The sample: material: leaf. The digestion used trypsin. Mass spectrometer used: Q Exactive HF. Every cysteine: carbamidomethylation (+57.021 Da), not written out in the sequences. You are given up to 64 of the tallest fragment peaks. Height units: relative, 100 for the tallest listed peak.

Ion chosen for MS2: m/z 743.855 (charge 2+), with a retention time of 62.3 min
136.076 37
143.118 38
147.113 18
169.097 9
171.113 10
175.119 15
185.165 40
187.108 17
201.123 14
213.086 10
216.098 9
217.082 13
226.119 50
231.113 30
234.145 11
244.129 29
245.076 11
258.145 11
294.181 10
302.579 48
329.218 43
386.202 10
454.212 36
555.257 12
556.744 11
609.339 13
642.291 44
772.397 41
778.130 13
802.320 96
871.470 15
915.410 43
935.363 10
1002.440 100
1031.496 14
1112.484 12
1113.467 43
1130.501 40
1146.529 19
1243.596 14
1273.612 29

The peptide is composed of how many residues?
Residue count: 13.

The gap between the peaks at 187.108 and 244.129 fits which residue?
For a gap of 57.021, the match is glycine (G), with residue mass 57.021.

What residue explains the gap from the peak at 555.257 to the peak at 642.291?
The step is 87.034; serine (S) has residue mass 87.032 and matches it.

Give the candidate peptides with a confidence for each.
VSGIQSICSTCFK
Match probability: 0.99
Runners-up: nothing close

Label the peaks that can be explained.
1002.440 y8 | 802.320 y6 | 226.119 b3-H2O | 642.291 y5 | 915.410 y7 | 1113.467 y9-NH3 | 1130.501 y9 | 143.118 internal GI-CO | 454.212 y3 | 244.129 b3 | 147.113 y1 | 187.108 b2 | 201.123 internal SI | 1243.596 y10 | 1112.484 y9-H2O | 555.257 y4 | 258.145 internal SGI | 556.744 y9-H2O²⁺ | 171.113 internal GI | 386.202 internal SGIQ | 294.181 y2 | 169.097 b2-H2O | 216.098 internal QS
Probable second peptide in the scan: DEPDCVYTAYVR [z=2] - 175.119 y1 | 245.076 b2 | 609.339 y5 | 772.397 y6 | 871.470 y7 | 1031.496 y8 | 1146.529 y9